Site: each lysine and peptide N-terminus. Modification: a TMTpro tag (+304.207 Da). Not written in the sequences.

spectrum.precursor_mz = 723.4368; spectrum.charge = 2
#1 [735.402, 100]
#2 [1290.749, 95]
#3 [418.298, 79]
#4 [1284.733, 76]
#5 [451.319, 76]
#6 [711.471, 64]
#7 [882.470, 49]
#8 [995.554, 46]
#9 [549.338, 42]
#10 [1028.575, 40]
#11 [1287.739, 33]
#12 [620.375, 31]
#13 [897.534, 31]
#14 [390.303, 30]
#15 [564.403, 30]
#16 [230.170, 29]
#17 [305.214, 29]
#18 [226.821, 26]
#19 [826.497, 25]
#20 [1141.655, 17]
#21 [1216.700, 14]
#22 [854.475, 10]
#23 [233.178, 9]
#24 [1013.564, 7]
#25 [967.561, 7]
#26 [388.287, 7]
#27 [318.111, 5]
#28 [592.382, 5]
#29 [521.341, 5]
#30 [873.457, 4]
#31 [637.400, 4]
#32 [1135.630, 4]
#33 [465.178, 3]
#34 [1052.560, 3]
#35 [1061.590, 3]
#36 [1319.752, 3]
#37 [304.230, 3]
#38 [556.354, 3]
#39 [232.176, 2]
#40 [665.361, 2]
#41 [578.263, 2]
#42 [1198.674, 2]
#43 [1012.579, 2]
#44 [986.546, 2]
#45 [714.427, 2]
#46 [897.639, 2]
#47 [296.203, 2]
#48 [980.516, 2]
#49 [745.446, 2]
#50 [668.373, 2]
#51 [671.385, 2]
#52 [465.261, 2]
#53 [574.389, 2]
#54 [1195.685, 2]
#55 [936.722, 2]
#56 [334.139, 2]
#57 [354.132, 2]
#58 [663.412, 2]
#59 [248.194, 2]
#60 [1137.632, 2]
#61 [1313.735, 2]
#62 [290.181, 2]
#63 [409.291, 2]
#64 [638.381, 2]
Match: LMADFLK
Match probability: 0.99
Runners-up: none
Modified residues: only the fixed ones
Theoretical neutral mass: 1444.8609 Da
Precursor error: -1.3 ppm
Backbone bonds with an ion: 6 of 6
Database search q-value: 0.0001
Species: Bdellovibrio bacteriovorus
Residues the ladder does not order: none
Explained peaks:
ion	m/z
intact tag	305.214
internal MAD	318.111
internal ADF	334.139
a1	390.303
b1	418.298
y1	451.319
internal MADF	465.178
a2	521.341
b2	549.338
y2	564.403
a3	592.382
b3	620.375
y3	711.471
prec-H2O^2	714.427
b4	735.402
y4	826.497
a5	854.475
b5	882.470
y5	897.534
a6	967.561
b6	995.554
y6	1028.575

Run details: The material is from Bdellovibrio bacteriovorus HD100. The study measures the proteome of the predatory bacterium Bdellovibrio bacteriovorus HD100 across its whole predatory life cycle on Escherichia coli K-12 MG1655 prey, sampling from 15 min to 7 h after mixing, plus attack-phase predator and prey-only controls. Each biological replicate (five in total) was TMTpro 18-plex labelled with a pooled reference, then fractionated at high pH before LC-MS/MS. Conditions of this sample: strain: HD100 and K-12 MG1655; material: cell pellet; genotype: wild type; medium: Ca/HEPES buffer. Proteins were cut into peptides with trypsin. The mass spectrometer was Orbitrap Fusion Lumos.